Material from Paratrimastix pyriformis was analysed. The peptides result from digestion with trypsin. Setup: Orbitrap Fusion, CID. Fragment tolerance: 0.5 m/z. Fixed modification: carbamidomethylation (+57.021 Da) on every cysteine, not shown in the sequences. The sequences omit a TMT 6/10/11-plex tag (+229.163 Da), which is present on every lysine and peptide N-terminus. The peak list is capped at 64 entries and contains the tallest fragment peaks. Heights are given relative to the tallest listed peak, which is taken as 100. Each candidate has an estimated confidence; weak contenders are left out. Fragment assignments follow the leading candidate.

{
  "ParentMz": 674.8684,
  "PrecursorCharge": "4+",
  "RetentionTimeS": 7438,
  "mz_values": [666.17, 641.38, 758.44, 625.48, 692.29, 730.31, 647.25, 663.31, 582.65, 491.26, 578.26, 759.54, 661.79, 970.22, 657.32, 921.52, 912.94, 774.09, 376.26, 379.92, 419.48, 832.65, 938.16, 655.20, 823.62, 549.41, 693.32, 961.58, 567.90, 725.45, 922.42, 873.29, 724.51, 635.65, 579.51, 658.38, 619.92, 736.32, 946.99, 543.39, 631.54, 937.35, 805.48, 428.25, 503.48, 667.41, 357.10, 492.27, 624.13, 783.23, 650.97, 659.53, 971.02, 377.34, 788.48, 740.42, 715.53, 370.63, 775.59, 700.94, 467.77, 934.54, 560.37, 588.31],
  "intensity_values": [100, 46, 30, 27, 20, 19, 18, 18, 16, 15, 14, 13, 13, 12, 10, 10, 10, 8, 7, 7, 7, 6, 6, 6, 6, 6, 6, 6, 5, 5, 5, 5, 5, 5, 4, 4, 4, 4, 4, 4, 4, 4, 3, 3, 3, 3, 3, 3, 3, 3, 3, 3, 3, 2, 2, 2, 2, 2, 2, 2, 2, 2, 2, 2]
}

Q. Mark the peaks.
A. [(376.26, "y1 +K"), (491.26, "y2 +D"), (578.26, "y3 +S"), (692.29, "y4 +N"), (805.48, "y5 +L"), (730.31, "y10++"), (921.52, "y14++"), (970.22, "y15++ +P"), (543.39, "b3 +LTV"), (657.32, "b4 +N"), (758.44, "b5 +T"), (740.42, "b5-H2O"), (912.94, "y14-NH3++ or y14-H2O++"), (377.34, "y1 M+1"), (492.27, "y2 M+1"), (658.38, "b4 M+1"), (693.32, "y4 M+1"), (759.54, "b5 M+1")]

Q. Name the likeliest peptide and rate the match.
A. LTVNTPPANTYYVVELNSDK
Confidence: firm, 99%

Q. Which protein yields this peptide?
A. Tenascin (PAPYR_951, A0ABQ8UT77), residues 54 to 73.

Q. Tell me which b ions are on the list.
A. b3, b4 and b5.

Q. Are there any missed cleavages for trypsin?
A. None were missed.